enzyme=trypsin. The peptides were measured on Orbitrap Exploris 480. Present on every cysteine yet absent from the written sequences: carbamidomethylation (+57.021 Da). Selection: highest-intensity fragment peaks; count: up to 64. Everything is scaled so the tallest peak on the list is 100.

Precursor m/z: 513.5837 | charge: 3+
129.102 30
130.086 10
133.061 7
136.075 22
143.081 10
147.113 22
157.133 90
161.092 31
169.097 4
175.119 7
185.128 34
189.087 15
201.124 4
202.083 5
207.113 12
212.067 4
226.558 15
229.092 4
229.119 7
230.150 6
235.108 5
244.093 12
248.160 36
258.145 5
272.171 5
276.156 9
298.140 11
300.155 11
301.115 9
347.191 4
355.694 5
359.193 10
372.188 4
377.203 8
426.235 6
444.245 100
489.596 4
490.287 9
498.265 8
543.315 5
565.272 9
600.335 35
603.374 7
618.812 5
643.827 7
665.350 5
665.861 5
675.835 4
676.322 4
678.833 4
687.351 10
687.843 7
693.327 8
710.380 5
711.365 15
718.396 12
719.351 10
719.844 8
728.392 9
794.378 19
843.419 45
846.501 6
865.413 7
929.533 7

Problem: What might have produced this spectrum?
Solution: TSNNEM[+15.9949]KDLLETK, 99%

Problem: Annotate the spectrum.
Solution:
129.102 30 y1-18
130.086 10 y1-17
133.061 7 unassigned
136.075 22 unassigned
143.081 10 unassigned
147.113 22 y1
157.133 90 unassigned
161.092 31 a2
169.097 4 unassigned
175.119 7 unassigned
185.128 34 unassigned
189.087 15 b2
201.124 4 unassigned
202.083 5 unassigned
207.113 12 unassigned
212.067 4 unassigned
226.558 15 unassigned
229.092 4 unassigned
229.119 7 unassigned
230.150 6 y2-18
235.108 5 unassigned
244.093 12 unassigned
248.160 36 y2
258.145 5 unassigned
272.171 5 unassigned
276.156 9 unassigned
298.140 11 unassigned
300.155 11 unassigned
301.115 9 unassigned
347.191 4 unassigned
355.694 5 unassigned
359.193 10 y3-18
372.188 4 unassigned
377.203 8 y3
426.235 6 unassigned
444.245 100 unassigned
489.596 4 unassigned
490.287 9 y4
498.265 8 unassigned
543.315 5 unassigned
565.272 9 unassigned
600.335 35 unassigned
603.374 7 y5
618.812 5 y10^2
643.827 7 unassigned
665.350 5 unassigned
665.861 5 unassigned
675.835 4 y11^2
676.322 4 unassigned
678.833 4 unassigned
687.351 10 y12-64^2
687.843 7 unassigned
693.327 8 unassigned
710.380 5 unassigned
711.365 15 unassigned
718.396 12 y6
719.351 10 y12^2
719.844 8 unassigned
728.392 9 unassigned
794.378 19 unassigned
843.419 45 unassigned
846.501 6 y7
865.413 7 unassigned
929.533 7 y8-64

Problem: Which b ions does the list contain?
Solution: b2.

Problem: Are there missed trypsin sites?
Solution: It contains 1, located after K7.

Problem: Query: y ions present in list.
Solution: y1, y2, y3, y4, y5, y6, y7, y10, y11 and y12.